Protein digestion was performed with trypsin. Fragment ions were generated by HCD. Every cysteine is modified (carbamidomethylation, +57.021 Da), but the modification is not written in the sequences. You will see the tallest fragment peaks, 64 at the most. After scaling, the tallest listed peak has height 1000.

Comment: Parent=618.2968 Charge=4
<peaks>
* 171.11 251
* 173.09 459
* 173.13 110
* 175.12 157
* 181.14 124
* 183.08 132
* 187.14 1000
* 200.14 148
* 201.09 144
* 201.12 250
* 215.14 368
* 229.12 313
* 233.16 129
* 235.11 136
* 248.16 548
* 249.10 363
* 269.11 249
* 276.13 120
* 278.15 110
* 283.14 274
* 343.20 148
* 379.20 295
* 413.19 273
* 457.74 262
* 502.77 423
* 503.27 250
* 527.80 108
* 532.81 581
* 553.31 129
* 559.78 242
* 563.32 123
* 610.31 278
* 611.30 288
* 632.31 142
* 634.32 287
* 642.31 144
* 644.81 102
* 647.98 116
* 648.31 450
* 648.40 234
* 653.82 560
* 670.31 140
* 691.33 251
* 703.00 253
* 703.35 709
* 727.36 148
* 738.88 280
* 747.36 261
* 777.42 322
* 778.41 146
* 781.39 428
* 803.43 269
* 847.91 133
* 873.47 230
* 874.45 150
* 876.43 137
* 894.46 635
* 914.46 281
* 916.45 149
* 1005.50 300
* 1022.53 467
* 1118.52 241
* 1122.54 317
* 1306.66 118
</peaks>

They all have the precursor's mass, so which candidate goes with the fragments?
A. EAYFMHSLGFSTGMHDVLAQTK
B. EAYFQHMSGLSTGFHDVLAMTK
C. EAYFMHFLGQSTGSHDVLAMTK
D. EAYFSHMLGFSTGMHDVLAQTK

Candidate B, EAYFQHMSGLSTGFHDVLAMTK. The b and y ion matches total 4 for A, 16 for B, 9 for C and 3 for D.

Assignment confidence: very high
Peaks accounted for: 653.82 is y12++ | 248.16 is y2+ | 173.09 is a2+ | 777.42 is y7+ | 379.20 is y3+ | 611.30 is y17+++ | 914.46 is y8+ | 738.88 is y14++ | 610.31 is y11++ | 413.19 is internal FQH | 457.74 is y8++ | 703.00 is y19+++ | 559.78 is y10++ | 916.45 is y17++ | 201.09 is b2+ | 847.91 is y16++ | 183.08 is b2-H2O+ | 563.32 is y5+ | 1306.66 is y12+ | 644.81 is y12-H2O++